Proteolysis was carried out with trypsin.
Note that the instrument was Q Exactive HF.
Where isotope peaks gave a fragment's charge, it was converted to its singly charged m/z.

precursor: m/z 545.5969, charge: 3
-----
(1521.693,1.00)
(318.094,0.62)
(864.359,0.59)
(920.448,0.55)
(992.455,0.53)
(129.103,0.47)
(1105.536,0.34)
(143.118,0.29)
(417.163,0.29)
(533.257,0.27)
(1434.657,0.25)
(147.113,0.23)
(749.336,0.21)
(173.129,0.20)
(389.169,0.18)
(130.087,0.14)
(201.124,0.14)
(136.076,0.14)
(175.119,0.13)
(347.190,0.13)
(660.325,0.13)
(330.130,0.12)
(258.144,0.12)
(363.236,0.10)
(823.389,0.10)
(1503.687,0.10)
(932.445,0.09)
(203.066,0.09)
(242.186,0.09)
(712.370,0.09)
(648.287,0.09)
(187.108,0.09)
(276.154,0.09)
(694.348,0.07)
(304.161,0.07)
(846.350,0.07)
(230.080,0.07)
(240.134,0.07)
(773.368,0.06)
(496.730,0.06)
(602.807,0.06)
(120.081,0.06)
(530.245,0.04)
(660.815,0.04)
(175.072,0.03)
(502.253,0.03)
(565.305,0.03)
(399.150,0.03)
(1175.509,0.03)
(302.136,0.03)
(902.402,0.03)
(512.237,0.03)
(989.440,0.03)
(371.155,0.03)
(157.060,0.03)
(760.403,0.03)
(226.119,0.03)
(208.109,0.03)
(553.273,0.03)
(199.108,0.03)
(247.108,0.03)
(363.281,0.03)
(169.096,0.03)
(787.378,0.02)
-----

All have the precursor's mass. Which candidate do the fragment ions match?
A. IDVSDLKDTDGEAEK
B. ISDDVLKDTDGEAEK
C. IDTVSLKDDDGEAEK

B

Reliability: secure
Identified fragments: 129.103 -> y1-H2O; 130.087 -> y1-NH3; 147.113 -> y1; 173.129 -> a2; 175.072 -> int(SD-CO); 201.124 -> b2; 203.066 -> int(SD); 242.186 -> int(LK); 258.144 -> y2-H2O; 276.154 -> y2; 318.094 -> int(SDD); 330.130 -> int(DDV); 347.190 -> y3; 417.163 -> int(SDDV); 496.730 -> y9(2+); 502.253 -> a5; 512.237 -> b5-H2O; 530.245 -> b5; 533.257 -> y5; 553.273 -> y10(2+); 602.807 -> y11(2+); 648.287 -> y6; 660.325 -> y12(2+); 749.336 -> y7; 846.350 -> y8-H2O; 864.359 -> y8; 992.455 -> y9; 1105.536 -> y10; 1434.657 -> y13; 1503.687 -> y14-H2O; 1521.693 -> y14